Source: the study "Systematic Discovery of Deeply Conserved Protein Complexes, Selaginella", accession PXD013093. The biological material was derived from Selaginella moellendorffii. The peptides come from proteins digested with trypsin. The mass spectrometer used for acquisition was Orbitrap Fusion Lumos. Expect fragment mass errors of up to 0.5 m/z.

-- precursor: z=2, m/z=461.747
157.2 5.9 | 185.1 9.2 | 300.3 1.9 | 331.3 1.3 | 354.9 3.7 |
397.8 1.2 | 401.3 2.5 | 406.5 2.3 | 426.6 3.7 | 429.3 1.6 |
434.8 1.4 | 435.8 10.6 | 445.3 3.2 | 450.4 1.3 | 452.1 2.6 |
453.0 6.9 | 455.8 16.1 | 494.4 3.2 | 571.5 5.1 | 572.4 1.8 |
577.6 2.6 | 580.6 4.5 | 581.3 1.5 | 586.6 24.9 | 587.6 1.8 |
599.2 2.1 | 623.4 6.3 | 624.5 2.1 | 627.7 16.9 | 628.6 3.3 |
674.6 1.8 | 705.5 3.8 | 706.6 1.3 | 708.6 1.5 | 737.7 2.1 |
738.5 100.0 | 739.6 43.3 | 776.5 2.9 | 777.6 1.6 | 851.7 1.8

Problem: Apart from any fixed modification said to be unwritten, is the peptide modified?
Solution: No modifications to list.

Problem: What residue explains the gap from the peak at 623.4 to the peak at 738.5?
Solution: A residue mass of 115.0, that of aspartate (D), matches the observed gap of 115.1.

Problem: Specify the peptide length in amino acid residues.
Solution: The peptide has 8 residues.

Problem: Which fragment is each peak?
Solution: 157.2: a2 | 185.1: b2 | 300.3: b3 | 331.3: y3 | 401.3: a4 | 426.6: y7++ | 429.3: b4 | 453.0: precursor-H2O++ | 494.4: y4 | 623.4: y5 | 624.5: y5 M+1 | 705.5: b6 | 706.6: b6 M+1 | 738.5: y6 | 739.6: y6 M+1 | 776.5: b7 | 777.6: b7 M+1

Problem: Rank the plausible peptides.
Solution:
1. ALDEYLAK [0.99]

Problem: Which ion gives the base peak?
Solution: m/z 738.5 is due to y6, that is, the last 6 residues (DEYLAK), charge 1+.

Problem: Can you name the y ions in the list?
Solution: y3, y4, y5, y6 and y7.

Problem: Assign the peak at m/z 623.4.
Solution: mz=623.4; ion=y5; description=the last 5 residues (EYLAK), charge 1+